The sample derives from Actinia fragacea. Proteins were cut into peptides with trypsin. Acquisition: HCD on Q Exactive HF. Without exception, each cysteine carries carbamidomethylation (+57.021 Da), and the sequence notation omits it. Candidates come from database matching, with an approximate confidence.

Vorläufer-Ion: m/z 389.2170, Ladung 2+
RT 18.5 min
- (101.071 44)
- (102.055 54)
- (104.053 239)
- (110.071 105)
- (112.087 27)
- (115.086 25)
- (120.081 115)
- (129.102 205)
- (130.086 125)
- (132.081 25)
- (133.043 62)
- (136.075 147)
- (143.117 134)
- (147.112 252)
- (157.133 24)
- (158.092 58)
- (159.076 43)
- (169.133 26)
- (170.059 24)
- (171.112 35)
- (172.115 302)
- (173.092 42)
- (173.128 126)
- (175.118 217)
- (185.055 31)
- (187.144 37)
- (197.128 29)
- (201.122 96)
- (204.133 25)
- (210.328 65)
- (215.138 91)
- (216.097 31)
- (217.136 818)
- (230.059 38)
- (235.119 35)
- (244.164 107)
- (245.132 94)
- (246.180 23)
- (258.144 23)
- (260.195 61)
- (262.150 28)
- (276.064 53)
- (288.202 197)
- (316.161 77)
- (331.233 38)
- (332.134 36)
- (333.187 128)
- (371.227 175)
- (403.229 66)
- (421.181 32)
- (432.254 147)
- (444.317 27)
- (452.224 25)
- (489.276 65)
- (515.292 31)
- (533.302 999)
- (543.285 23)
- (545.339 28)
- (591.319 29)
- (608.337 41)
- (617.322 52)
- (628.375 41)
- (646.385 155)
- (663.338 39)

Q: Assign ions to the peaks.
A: [(175.118, "y1"), (262.150, "y2"), (333.187, "y3"), (432.254, "y4"), (533.302, "y5"), (646.385, "y6"), (245.132, "b2"), (158.092, "y1-NH3"), (316.161, "y3-NH3"), (515.292, "y5-H2O"), (628.375, "y6-H2O"), (217.136, "a2"), (143.117, "int(VA-CO)"), (159.076, "int(AS)"), (171.112, "int(VA)"), (173.128, "int(TV-CO)"), (187.144, "int(IT-CO)"), (197.128, "int(IT-H2O)"), (201.122, "int(TV)"), (215.138, "int(IT)"), (258.144, "int(VAS)"), (104.053, "immonium M"), (112.087, "immonium R-NH3")]

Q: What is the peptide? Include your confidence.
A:
1. MITVASR	high, 99%

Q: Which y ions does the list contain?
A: y1, y2, y3, y4, y5 and y6.

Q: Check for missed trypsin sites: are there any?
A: No site was missed.